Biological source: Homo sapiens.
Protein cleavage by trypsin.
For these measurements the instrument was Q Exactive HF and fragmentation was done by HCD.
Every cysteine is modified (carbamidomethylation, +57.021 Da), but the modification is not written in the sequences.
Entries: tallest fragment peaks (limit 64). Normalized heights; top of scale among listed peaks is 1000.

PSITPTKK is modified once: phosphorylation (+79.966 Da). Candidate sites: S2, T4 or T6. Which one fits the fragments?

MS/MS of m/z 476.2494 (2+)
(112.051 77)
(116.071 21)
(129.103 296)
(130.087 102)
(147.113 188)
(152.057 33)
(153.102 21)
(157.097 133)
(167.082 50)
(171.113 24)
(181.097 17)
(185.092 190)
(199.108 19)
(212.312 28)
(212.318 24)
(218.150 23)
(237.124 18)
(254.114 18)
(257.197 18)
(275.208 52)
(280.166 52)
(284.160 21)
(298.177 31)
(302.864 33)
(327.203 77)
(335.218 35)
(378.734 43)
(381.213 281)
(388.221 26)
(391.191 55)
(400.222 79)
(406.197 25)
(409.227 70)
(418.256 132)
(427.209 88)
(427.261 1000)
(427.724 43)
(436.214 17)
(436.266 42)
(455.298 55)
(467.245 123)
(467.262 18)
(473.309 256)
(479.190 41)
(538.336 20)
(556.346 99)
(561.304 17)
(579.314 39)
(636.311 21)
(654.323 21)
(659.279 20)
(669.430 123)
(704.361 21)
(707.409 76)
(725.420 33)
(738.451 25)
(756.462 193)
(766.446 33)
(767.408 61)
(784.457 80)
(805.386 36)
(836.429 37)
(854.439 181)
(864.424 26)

Supporting ion data: b2 at 185.092, b3 at 298.177 and y6 at 767.408. Fit: T4, not S2. Supporting ion data: y4 at 473.309 and b4 at 479.190. Fit: T4, not T6. It sits on T4: PSIT[+79.9663]PTKK.

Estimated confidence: 99%
Ions assigned: y1-H2O (129.103) | y1-NH3 (130.087) | y1 (147.113) | a2 (157.097) | b2-H2O (167.082) | internal PT-CO (171.113) | internal PT-H2O (181.097) | b2 (185.092) | internal PT (199.108) | y2-H2O (257.197) | y2 (275.208) | b3-H2O (280.166) | b3 (298.177) | internal PTK (327.203) | y6-H3PO4++ (335.218) | y7-H3PO4++ (378.734) | b4-H3PO4 (381.213) | precursor-H3PO4++ (427.261) | y7++ (427.724) | y4-H2O (455.298) | precursor-H2O++ (467.245) | y4 (473.309) | b4 (479.190) | y5-H3PO4 (556.346) | b6-H3PO4 (579.314) | y5-H2O (636.311) | y5 (654.323) | b6-H2O (659.279) | y6-H3PO4 (669.430) | b7-H3PO4 (707.409) | y7-H3PO4 (756.462) | y6 (767.408) | b7 (805.386) | y7-H2O (836.429) | y7 (854.439)